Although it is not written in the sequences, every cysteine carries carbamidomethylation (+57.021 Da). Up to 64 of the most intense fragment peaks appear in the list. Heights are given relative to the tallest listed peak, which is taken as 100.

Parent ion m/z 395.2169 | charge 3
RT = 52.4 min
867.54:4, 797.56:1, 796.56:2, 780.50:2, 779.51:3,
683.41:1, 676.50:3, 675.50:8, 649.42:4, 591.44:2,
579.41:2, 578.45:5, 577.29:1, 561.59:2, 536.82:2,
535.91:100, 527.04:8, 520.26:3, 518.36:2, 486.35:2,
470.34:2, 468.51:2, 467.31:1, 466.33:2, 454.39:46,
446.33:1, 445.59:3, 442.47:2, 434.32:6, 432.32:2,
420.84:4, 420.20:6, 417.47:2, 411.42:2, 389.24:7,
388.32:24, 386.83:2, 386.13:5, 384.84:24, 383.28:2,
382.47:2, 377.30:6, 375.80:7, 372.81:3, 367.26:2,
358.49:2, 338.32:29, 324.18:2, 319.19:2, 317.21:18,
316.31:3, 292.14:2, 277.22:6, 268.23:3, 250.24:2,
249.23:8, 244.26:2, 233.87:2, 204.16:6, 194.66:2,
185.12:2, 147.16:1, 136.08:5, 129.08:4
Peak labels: [(535.91, "y9++"), (454.39, "y8++"), (388.32, "y4"), (317.21, "y3"), (249.23, "a2"), (527.04, "y9-H2O++"), (389.24, "y4 13C"), (377.30, "a3"), (277.22, "b2"), (204.16, "y2"), (434.32, "b7++"), (136.08, "Imm-Y"), (649.42, "b5"), (867.54, "b7"), (268.23, "y5++"), (520.26, "b4"), (779.51, "y7"), (518.36, "y5-NH3"), (780.50, "y7 13C")]
Leading candidate: LYKDEFAIGK
Certainty: 99%
Modifications: none
Elemental formula: C56H86N12O16
Calculated mass: 1182.6285 Da
Mass error: +0.3 ppm
Share of listed intensity explained: 62%
Cleavages seen: 8 of 9
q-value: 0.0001
From protein: Transcription antiterminator LicT (licT, P39805)
Species: Bacillus subtilis
Neutral mass: 1182.629 Da
Residues the ladder does not order: G9-K10

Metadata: Sampled organism(s): Bacillus subtilis subsp. subtilis str. 168. The peptides come from proteins digested with trypsin. Method used for fragmentation: CID. Fragment m/z values are accurate only to about 0.5.